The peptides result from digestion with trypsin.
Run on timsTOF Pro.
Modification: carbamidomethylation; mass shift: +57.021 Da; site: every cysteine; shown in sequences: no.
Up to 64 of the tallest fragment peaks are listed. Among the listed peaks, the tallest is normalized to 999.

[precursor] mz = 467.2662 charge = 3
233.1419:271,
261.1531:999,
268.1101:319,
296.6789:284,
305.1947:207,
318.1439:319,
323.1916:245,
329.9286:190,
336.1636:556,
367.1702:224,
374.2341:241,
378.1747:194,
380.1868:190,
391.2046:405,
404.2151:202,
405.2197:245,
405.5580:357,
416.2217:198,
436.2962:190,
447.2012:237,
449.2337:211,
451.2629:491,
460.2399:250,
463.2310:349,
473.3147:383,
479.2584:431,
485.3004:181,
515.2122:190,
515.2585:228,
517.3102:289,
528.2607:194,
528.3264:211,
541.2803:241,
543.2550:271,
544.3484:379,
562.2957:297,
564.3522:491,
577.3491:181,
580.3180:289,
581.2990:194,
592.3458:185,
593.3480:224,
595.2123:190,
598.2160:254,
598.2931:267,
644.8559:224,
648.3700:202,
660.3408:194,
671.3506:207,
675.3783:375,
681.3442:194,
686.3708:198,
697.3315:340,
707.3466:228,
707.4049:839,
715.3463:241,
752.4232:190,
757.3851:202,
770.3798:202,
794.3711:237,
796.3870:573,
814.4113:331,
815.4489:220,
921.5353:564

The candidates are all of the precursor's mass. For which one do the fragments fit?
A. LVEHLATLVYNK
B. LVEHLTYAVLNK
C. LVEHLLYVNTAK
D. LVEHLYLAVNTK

Candidate B, LVEHLTYAVLNK.

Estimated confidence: near certain
Ion assignments: 261.15 is y2, 707.40 is y6, 921.54 is y8, 451.26 is a4, 479.26 is b4, 473.31 is y4, 544.35 is y5, 675.38 is b6-H2O, 296.68 is b5++, 374.23 is y3, 515.26 is internal-HLTY, 449.23 is internal-LTYA, 592.35 is b5